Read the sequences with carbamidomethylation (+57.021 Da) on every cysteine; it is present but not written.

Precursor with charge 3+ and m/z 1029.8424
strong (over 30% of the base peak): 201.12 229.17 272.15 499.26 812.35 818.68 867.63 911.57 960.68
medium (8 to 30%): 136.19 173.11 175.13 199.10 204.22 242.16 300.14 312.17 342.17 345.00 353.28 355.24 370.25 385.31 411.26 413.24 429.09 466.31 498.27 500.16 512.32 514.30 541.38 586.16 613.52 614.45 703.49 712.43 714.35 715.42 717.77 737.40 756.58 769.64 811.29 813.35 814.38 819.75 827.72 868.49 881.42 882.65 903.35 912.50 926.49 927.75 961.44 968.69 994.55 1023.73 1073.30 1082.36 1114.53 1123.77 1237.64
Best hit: VELSEQQLQLWPSDVDKLS(ph)PTDNLPR (very high)
Modifications: phosphorylation on S19 | Monoisotopic mass: 3086.4962 Da | Precursor mass error: +3.0 ppm | Protein: 2',3'-cyclic-nucleotide 3'-phosphodiesterase (CNP, P09543) | Protein positions: 300-325
Peak annotations:
m/z 175.13: y1
m/z 201.12: a2
m/z 229.17: b2
m/z 272.15: y2
m/z 342.17: b3
m/z 385.31: y3
m/z 411.26: b4-H2O
m/z 429.09: b4
m/z 499.26: y4
m/z 500.16: y4 isotope
m/z 715.42: y6
m/z 812.35: y7
m/z 813.35: y7 isotope
m/z 827.72: b14++
m/z 867.63: y15++
m/z 881.42: y8-H3PO4
m/z 911.57: y16-H3PO4++
m/z 960.68: y16++
m/z 994.55: y9-H3PO4
m/z 1237.64: y11-H3PO4 or b21++

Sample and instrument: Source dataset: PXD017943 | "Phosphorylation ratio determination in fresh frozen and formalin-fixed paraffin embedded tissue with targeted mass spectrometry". The biological source of the sample is Homo sapiens. The sample: material: fresh frozen brain tissue; clinical group: normal brain. Instrument of acquisition: Orbitrap Fusion Lumos. Fragment tolerance: 0.5 m/z.